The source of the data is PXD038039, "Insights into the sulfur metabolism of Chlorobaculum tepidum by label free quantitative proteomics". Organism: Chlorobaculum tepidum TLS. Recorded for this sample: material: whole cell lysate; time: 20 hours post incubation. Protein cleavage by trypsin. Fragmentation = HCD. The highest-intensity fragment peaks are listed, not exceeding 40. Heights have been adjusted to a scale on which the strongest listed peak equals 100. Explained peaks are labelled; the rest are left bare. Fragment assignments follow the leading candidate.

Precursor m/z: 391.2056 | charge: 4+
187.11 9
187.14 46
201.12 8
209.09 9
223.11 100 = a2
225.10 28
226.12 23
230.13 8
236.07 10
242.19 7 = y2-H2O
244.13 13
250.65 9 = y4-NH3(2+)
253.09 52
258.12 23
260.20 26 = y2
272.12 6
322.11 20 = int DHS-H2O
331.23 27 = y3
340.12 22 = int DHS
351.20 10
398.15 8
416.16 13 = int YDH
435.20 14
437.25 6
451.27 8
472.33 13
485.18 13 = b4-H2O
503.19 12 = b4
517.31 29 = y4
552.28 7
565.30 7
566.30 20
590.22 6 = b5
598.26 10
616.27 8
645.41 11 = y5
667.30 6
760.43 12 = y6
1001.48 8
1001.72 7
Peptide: SYDHSLVDKWALK (prob. 0.99)
PTMs: none; Calculated monoisotopic mass: 1560.7936 Da; Explained intensity: 46%; Cleavages seen: 7 of 12; Protein match: Small ribosomal subunit protein uS10 (rpsJ, Q8KAH1); Protein positions: 13-25; Taxon: Chlorobaculum tepidum; Neutral mass: 1560.793 Da; Order not shown by the fragments: S1-H4, L6-V7, L12-K13